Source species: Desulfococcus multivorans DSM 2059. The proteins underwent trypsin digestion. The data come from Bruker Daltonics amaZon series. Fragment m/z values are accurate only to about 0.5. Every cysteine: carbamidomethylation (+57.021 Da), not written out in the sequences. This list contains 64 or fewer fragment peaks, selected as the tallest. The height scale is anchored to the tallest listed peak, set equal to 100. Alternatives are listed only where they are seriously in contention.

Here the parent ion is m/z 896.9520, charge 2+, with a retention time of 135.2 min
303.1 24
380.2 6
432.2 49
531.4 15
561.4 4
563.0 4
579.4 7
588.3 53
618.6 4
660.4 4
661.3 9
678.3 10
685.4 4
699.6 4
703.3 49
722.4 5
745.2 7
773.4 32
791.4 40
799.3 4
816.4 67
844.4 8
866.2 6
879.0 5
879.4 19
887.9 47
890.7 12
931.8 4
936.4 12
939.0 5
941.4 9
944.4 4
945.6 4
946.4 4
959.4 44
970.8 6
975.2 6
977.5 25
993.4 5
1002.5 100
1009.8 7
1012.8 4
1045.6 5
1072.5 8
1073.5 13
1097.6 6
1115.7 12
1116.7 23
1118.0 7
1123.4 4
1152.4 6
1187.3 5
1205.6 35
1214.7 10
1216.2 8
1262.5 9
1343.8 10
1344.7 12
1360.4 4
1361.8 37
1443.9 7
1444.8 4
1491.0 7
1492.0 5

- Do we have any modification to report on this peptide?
  Nope.

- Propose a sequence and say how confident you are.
  EGYTQVLWLDGVEQR (confident)

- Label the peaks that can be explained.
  [(303.1, "y2"), (432.2, "y3"), (531.4, "y4"), (588.3, "y5"), (660.4, "b6-H2O"), (661.3, "b6-NH3"), (678.3, "b6"), (685.4, "y6-H2O"), (703.3, "y6"), (722.4, "y12^2+"), (773.4, "b7-H2O"), (791.4, "b7"), (816.4, "y7"), (887.9, "precursor-H2O^2+"), (959.4, "b8-H2O"), (977.5, "b8"), (1002.5, "y8"), (1072.5, "b9-H2O"), (1073.5, "b9-NH3"), (1097.6, "y9-H2O"), (1115.7, "y9"), (1205.6, "b10"), (1214.7, "y10"), (1262.5, "b11"), (1343.8, "b12-H2O"), (1344.7, "b12-NH3"), (1361.8, "b12")]

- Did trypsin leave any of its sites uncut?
  No, none.

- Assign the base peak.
  At m/z 1002.5: y8, corresponding to the last 8 residues (WLDGVEQR), charge 1+.